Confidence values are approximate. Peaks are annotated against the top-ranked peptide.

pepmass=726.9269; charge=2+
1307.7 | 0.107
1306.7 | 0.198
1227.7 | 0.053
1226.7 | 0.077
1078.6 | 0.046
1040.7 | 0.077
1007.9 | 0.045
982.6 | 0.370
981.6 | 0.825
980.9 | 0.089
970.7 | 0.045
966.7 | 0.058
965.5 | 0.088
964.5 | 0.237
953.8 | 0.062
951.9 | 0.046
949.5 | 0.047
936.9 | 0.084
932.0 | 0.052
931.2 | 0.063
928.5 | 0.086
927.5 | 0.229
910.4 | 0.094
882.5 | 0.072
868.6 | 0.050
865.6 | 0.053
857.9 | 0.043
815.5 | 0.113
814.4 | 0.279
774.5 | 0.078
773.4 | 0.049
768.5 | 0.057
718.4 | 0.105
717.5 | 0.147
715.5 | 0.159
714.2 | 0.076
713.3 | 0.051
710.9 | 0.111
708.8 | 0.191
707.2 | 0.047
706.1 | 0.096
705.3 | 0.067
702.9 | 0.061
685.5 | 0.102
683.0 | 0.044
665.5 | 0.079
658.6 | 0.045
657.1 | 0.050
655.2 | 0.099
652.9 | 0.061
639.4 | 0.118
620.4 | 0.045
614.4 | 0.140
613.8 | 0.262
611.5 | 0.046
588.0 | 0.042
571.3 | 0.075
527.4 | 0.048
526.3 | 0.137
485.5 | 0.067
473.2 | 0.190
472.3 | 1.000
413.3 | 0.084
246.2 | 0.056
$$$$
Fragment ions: 246.2 is y2 +VK, 472.3 is y4 +PE, 571.3 is y5 +V, 685.5 is y6 +N, 814.4 is y7 +E, 927.5 is y8 +L, 1040.7 is y9 +L, 1226.7 is y10 +W, 613.8 is y10^2+, 413.3 is b3 +LIW, 526.3 is b4 +L, 639.4 is b5 +L, 768.5 is b6 +E, 882.5 is b7 +N, 981.6 is b8 +V, 1078.6 is b9 +P, 1306.7 is b11 +EV, 865.6 is b7-NH3, 964.5 is b8-NH3, 611.5 is a5, 473.2 is y4 isotope, 527.4 is b4 isotope, 815.5 is y7 isotope, 928.5 is y8 isotope, 965.5 is b8-NH3 isotope, 982.6 is b8 isotope, 1227.7 is y10 isotope, 1307.7 is b11 isotope
Assignment: LIWLLENVPEVK
Certainty: 99%
Elemental formula: C70H113N15O18 | Calculated monoisotopic mass: 1451.8388 Da | Mass error: +0.3 ppm | Bond coverage: 10 of 11 | Source protein: glycerol kinase (KP509_38G065200, A0A8T2Q4K6)

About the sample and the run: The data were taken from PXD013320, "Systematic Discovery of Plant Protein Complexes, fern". Sample: Ceratopteris richardii. Native protein complexes of fern (Ceratopteris richardii) frond extract were separated by size exclusion chromatography to profile co-fractionating proteins. Runs are consecutive fractions of a single separation, with no treatment comparison. Experimental condition: run type: fraction series; material: frond extract; extract: native extract, size exclusion chromatography. Peptides were generated by digestion with trypsin. These spectra were measured on Orbitrap Fusion. Low-resolution MS/MS; allow 0.5 m/z on fragment masses.